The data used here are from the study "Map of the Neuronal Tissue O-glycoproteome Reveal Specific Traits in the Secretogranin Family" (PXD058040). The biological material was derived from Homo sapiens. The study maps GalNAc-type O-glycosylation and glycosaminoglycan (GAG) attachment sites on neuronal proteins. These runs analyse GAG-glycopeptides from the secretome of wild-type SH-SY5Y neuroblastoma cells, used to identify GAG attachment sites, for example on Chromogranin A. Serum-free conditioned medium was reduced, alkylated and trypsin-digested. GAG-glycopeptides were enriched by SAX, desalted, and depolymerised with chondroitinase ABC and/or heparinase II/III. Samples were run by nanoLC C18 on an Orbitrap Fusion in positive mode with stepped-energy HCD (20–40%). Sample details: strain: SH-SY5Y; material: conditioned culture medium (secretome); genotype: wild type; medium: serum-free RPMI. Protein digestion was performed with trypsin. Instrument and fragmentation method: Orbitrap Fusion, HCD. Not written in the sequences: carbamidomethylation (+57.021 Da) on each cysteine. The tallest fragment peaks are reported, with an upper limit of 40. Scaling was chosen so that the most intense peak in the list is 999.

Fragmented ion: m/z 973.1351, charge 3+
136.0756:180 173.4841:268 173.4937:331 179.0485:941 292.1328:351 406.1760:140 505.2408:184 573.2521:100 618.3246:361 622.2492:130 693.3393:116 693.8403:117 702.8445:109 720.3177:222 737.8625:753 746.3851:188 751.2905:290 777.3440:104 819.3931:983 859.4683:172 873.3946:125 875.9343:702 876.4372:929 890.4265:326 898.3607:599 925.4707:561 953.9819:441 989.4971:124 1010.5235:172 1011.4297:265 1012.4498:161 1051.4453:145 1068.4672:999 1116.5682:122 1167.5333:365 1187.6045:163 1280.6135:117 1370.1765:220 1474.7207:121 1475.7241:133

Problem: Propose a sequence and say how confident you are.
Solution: FQSAAIGALQEASEAYLVGLFEDTNLC (confidence 0.99)

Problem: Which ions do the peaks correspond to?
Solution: 136.0756 = immonium Y, 179.0485 = y1+, 292.1328 = y2+, 406.1760 = y3+, 505.2408 = b5+, 618.3246 = b6+, 622.2492 = y5+, 746.3851 = b8+, 751.2905 = y6+, 859.4683 = b9+, 898.3607 = y7+, 1051.4453 = y9-NH3+, 1068.4672 = y9+, 1116.5682 = b11+, 1167.5333 = y10+, 1187.6045 = b12+, 1280.6135 = y11+, 1474.7207 = b15+, 1475.7241 = b15+ isotope

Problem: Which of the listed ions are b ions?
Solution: b5, b6, b8, b9, b11, b12 and b15.

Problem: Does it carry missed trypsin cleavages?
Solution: No missed cleavages.

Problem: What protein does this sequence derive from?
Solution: Histone H3.3 (H3-3A, P84243), residues 85 to 111.

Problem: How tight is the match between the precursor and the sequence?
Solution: We calculate m/z 973.1357, so the error is -0.6 ppm.